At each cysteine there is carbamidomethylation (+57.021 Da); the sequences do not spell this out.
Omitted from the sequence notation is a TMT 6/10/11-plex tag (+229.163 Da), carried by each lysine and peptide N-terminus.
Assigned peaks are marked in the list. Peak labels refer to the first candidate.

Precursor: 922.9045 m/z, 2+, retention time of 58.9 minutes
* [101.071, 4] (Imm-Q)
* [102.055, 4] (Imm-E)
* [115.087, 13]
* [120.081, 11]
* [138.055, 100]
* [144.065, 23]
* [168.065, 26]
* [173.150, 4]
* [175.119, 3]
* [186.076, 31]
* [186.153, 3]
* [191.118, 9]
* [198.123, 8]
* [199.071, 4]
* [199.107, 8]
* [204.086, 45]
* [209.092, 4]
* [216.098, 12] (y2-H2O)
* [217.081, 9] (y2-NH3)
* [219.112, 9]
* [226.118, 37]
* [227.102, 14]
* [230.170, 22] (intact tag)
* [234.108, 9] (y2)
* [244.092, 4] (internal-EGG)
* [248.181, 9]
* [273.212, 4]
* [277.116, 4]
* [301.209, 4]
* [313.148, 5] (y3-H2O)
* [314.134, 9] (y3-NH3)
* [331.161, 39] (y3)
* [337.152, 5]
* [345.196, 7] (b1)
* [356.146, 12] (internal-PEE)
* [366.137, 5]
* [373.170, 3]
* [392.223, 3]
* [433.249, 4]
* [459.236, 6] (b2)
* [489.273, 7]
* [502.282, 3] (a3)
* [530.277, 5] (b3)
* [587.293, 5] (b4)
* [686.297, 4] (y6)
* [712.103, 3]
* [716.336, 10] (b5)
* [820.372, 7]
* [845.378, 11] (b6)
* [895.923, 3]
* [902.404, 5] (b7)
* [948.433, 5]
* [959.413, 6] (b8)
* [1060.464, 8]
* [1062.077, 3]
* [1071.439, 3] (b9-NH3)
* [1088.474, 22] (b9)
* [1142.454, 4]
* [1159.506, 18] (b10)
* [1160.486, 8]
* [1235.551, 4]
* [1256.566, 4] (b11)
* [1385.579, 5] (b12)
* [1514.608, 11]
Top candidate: DNAGEEGGEAPEEPQS
ID confidence: 99%
Also possible: none close
Mass error: +1.8 ppm
Share of listed intensity explained: 35%
Order not shown by the fragments: Q15-S16

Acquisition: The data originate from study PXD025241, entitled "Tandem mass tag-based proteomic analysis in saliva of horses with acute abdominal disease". Species sampled: Equus caballus. Recorded for this sample: material: saliva; mixed conditions: acute abdominal disease and healthy horses with pooled internal standard. The digest was prepared with trypsin. Tandem mass spectra were obtained on Q Exactive Plus.